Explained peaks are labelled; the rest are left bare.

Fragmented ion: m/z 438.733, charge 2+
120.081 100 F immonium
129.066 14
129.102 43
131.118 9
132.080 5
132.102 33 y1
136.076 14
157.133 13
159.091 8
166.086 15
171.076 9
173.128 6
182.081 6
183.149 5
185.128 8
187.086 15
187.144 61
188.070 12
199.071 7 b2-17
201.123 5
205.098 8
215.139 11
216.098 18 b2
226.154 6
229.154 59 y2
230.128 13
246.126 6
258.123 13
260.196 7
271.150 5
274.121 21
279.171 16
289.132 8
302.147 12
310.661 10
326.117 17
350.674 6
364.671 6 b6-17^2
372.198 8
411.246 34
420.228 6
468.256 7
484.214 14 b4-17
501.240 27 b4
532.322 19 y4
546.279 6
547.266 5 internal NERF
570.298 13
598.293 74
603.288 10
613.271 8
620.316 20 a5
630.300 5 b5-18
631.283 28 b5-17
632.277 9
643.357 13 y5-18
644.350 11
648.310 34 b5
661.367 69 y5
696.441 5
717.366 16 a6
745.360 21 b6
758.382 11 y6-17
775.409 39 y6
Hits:
1. TNERFPL, probability 99%
Chemical formula: C39H61N11O12; Monoisotopic mass: 875.4501 Da; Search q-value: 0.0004; Protein match: 18S rRNA (guanine-N(7))-methyltransferase (BUD23, O43709); Neutral mass: 875.451 Da; Residues the ladder does not order: none

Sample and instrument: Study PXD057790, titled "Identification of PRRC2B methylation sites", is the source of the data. The sample comes from Homo sapiens. The sample: strain: HEK 293T; extract: chymotrypsin digest. The peptides come from proteins digested with chymotrypsin. Fragment spectra were generated by HCD and measured on Q Exactive.